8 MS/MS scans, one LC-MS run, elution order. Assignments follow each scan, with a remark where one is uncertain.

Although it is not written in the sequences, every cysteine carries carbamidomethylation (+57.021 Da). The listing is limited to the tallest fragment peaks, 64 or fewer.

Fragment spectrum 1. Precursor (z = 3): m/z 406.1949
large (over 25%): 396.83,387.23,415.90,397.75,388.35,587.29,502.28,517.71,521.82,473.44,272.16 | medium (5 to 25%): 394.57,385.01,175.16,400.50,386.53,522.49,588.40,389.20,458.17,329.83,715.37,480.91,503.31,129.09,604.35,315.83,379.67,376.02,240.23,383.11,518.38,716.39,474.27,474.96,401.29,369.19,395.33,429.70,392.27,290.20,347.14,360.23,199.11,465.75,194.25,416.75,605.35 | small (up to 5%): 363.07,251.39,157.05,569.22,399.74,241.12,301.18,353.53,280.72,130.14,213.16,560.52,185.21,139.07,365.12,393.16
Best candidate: RDWEKDPDR
Match confidence: 99%
Competing matches: n/a
PTMs: none; Protein's organism: Eubacterium limosum; Residues whose order the peaks leave open: R1-D2
Labelled peaks: 175.16 (y1) | 290.20 (y2) | 387.23 (y3) | 502.28 (y4) | 315.83 (y5++) | 473.44 (y7++) | 272.16 (b2) | 458.17 (b3) | 587.29 (b4) | 715.37 (b5) | 415.90 (b6++) | 521.82 (b8++) | 369.19 (y3-H2O) | 129.09 (a1) | 400.50 (precursor-H2O+++) | 503.31 (y4 M+1) | 588.40 (b4 M+1)

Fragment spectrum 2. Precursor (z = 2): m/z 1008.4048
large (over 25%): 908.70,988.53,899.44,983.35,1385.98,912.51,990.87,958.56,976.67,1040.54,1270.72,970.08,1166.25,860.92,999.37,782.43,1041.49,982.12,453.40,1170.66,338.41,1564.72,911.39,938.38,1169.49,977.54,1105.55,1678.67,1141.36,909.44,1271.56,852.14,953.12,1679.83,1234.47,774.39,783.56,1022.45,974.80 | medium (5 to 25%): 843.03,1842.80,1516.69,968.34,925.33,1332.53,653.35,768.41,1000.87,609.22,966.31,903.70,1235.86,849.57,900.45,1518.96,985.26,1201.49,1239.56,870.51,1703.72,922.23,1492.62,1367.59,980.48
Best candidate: AELGEMDTEEEEEADYR
Match confidence: 99%
Competing matches: n/a
PTMs: none; Protein's organism: Eubacterium limosum; Residues whose order the peaks leave open: A1-E2, G4-E5, Y16-R17
Labelled peaks: 338.41 (y2) | 453.40 (y3) | 653.35 (y5) | 782.43 (y6) | 911.39 (y7) | 1040.54 (y8) | 1169.49 (y9) | 1270.72 (y10) | 1385.98 (y11) | 1516.69 (y12) | 852.14 (y14++) | 908.70 (y15++) | 976.67 (b9) | 1105.55 (b10) | 1234.47 (b11) | 1492.62 (b13) | 1678.67 (b15) | 1022.45 (y8-H2O) | 1367.59 (y11-H2O) | 843.03 (y14-H2O++) | 958.56 (b9-H2O) | 999.37 (precursor-H2O++) | 783.56 (y6 M+1) | 977.54 (b9 M+1) | 1041.49 (y8 M+1) | 1271.56 (y10 M+1) | 1679.83 (b15 M+1)

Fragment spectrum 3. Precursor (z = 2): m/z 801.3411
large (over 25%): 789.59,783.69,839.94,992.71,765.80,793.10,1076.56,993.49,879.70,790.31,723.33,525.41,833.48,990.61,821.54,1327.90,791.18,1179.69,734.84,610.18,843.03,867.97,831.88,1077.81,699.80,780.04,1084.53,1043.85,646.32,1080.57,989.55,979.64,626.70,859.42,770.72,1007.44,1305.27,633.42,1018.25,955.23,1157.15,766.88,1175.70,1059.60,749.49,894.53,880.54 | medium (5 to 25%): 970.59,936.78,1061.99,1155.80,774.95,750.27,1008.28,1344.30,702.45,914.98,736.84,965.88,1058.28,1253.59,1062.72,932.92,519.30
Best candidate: DCGNYLDMNLGMAK
Match confidence: 90%
Competing matches: n/a
PTMs: only the fixed ones; Residues whose order the peaks leave open: D1-N4, D7-M8, L10-G11, M12-K14
Labelled peaks: 519.30 (y5) | 633.42 (y6) | 879.70 (y8) | 992.71 (y9) | 1155.80 (y10) | 610.18 (b5) | 723.33 (b6) | 1253.59 (b11) | 880.54 (y8 M+1)

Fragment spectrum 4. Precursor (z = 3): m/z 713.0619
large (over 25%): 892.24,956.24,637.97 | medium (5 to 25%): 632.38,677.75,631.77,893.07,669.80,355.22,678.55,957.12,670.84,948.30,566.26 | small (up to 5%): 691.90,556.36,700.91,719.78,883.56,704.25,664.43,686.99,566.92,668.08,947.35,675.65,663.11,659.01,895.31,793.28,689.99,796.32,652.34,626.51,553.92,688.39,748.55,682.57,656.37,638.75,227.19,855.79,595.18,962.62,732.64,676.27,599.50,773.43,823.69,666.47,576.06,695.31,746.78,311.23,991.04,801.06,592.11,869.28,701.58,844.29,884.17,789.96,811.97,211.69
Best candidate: LIQPTFVTMHPVEISPLSK
Match confidence: 90%
Competing matches: n/a
PTMs: none; Protein's organism: Eubacterium limosum; Residues whose order the peaks leave open: P4-V7, T8-K19
Labelled peaks: 669.80 (y12++) | 892.24 (y16++) | 956.24 (y17++) | 637.97 (y17+++) | 675.65 (y18+++) | 355.22 (b3) | 631.77 (y17-H2O+++)

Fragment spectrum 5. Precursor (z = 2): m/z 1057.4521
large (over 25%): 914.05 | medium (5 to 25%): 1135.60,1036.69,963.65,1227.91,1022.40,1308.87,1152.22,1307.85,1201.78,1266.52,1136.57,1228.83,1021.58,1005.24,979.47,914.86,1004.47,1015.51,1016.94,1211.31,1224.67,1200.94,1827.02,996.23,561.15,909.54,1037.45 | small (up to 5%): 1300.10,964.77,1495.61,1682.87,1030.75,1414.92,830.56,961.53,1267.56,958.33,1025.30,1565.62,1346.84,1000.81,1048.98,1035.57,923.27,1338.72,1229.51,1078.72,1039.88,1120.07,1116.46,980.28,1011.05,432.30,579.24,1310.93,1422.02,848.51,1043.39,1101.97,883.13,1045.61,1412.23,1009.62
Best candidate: GMVPSFNDMPEGCLFCPR
Match confidence: 90%
Competing matches: n/a
PTMs: only the fixed ones; Residues whose order the peaks leave open: G1-M2, P4-F6, N7-D8, P10-E11, G12-L14, C16-R18
Labelled peaks: 432.30 (y3) | 579.24 (y4) | 909.54 (y7) | 1135.60 (y9) | 1266.52 (y10) | 1495.61 (y12) | 1827.02 (y15) | 914.05 (y15++) | 963.65 (y16++) | 848.51 (b8) | 979.47 (b9) | 1682.87 (b15) | 1021.58 (y8-NH3) | 830.56 (b8-H2O) | 961.53 (b9-H2O) | 980.28 (b9 M+1) | 1136.57 (y9 M+1) | 1267.56 (y10 M+1)

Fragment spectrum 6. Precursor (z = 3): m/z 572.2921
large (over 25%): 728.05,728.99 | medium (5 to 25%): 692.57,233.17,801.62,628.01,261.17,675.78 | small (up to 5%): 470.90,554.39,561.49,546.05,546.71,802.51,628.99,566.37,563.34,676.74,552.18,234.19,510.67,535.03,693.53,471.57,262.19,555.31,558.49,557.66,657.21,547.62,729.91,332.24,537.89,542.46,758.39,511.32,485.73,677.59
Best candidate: LFAEYAILHDYFGR
Match confidence: 99%
Competing matches: n/a
PTMs: none; Protein's organism: Eubacterium limosum; Residues whose order the peaks leave open: A6-R14
Labelled peaks: 546.71 (y9++) | 628.01 (y10++) | 692.57 (y11++) | 728.05 (y12++) | 801.62 (y13++) | 261.17 (b2) | 233.17 (a2) | 566.37 (precursor-H2O+++)

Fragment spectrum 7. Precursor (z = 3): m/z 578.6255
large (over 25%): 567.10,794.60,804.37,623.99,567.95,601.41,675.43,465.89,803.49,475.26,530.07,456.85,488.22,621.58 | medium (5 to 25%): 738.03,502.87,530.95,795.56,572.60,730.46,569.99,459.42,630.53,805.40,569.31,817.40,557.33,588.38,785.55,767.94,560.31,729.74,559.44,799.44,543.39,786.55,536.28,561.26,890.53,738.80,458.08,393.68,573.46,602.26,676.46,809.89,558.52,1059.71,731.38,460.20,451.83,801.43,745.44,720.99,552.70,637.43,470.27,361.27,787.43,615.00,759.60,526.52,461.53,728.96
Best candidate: GAMDIIESIESLNDVK
Match confidence: 99%
Competing matches: n/a
PTMs: none; Protein's organism: Eubacterium limosum; Residues whose order the peaks leave open: G1-A2, D4-I5, D14-V15
Labelled peaks: 361.27 (y3) | 475.26 (y4) | 588.38 (y5) | 675.43 (y6) | 804.37 (y7) | 459.42 (y8++) | 502.87 (y9++) | 567.10 (y10++) | 623.99 (y11++) | 738.03 (y13++) | 803.49 (y14++) | 488.22 (b5) | 601.41 (b6) | 730.46 (b7) | 817.40 (b8) | 465.89 (b9++) | 1059.71 (b10) | 530.07 (b10++) | 630.53 (b12++) | 794.60 (b15++) | 615.00 (y11-H2O++) | 728.96 (y13-H2O++) | 470.27 (b5-H2O) | 602.26 (b6 M+1) | 676.46 (y6 M+1) | 731.38 (b7 M+1) | 805.40 (y7 M+1)

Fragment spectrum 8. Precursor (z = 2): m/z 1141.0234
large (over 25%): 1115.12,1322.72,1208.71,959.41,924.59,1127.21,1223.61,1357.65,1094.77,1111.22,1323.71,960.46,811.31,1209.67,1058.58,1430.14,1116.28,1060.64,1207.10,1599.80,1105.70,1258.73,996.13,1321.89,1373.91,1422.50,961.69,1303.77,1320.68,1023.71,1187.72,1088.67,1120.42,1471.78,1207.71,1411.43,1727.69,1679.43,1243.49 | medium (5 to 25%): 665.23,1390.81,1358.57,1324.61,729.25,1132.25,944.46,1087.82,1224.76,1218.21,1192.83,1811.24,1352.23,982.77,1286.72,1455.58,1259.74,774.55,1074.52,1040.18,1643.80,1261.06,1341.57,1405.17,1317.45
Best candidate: DAVADCDLVVEAVLEQM(ox)EMK
Match confidence: 45%
Competing matches: DAVADCDLVVEAVLEQMEM(ox)K, probability 45%
The fragments leave the site open.
Protein's organism: Eubacterium limosum
Labelled peaks, assuming the first: 811.31 (y6) | 924.59 (y7) | 1023.71 (y8) | 1094.77 (y9) | 1223.61 (y10) | 1322.72 (y11) | 959.41 (b9) | 1058.58 (b10) | 1187.72 (b11) | 1258.73 (b12) | 1357.65 (b13) | 1599.80 (b15) | 1727.69 (b16) | 665.23 (y5-NH3) | 729.25 (b7-H2O) | 1132.25 (precursor-H2O++) | 960.46 (b9 M+1) | 1224.76 (y10 M+1) | 1259.74 (b12 M+1) | 1323.71 (y11 M+1) | 1358.57 (b13 M+1)

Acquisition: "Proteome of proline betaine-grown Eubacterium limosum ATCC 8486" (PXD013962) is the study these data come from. Organism(s): Eubacterium limosum. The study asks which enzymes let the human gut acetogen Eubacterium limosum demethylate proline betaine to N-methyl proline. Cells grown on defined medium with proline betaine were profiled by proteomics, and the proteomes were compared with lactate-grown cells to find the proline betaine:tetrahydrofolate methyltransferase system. Experimental condition: strain: ATCC 8486; material: cells; medium: defined medium with 50 mM proline betaine; treatment: growth substrate proline betaine. Proteins were digested with trypsin. Instrument: Orbitrap Fusion. Fragment m/z values are accurate only to about 0.5.